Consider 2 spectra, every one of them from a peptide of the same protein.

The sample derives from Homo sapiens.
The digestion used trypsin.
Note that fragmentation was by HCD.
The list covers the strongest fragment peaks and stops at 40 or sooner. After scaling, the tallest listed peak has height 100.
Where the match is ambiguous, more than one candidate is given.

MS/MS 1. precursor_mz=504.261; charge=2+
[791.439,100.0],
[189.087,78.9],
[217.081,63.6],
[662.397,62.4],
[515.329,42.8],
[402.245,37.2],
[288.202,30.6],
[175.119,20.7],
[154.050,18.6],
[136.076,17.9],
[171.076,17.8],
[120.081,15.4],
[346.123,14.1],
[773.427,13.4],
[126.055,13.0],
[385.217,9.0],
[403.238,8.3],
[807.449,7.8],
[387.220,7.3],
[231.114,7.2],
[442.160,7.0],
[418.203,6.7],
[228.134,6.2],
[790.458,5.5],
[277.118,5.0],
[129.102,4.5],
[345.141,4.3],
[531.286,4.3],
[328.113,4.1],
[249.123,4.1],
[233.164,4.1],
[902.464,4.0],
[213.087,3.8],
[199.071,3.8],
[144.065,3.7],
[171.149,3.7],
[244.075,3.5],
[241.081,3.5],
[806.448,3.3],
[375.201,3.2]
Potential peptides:
  SEQ[Deamidated]FINLR (confidence 99%)
Fragment assignments: F immonium at 120.081; y1 at 175.119; a2 at 189.087; b2-H2O at 199.071; b2 at 217.081; int. IN at 228.134; int. Q[Deamidated]F-CO at 249.123; int. Q[Deamidated]F at 277.118; y2 at 288.202; b3-H2O at 328.113; b3 at 346.123; int. FIN at 375.201; y3-NH3 at 385.217; y3 at 402.245; y4 at 515.329; y5 at 662.397; y6 at 791.439; y7-H2O at 902.464

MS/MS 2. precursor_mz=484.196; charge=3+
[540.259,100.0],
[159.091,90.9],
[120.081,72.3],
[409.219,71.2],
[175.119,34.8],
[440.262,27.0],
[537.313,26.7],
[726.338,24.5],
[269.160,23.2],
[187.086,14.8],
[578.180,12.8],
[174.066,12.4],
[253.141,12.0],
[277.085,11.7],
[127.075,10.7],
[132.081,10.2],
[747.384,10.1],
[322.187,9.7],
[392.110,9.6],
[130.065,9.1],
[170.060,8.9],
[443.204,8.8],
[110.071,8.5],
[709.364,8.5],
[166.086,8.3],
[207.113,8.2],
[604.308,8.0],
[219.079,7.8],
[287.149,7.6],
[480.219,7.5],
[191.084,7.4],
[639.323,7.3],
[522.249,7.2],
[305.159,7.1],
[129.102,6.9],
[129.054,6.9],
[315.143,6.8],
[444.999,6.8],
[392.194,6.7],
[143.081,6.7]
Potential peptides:
  M[Oxidation]EDGEFWMSFR (confidence 99%)
Fragment assignments: F immonium at 120.081; W immonium at 159.091; y1 at 175.119; int. MS-CO at 191.084; int. MS at 219.079; b2 at 277.085; y2-NH3 at 305.159; y2 at 322.187; b3 at 392.110; y3-NH3 at 392.194; y3 at 409.219; y4-H2O at 522.249; y4 at 540.259; b5 at 578.180; y5 at 726.338

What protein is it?
Calpain-1 catalytic subunit (CAPN1, P07384).

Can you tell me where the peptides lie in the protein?
MEDGEFWMSFR (329-339), SEQFINLR (474-481).

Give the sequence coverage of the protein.
The peptides include 19 of the 714 residues of the protein (3%).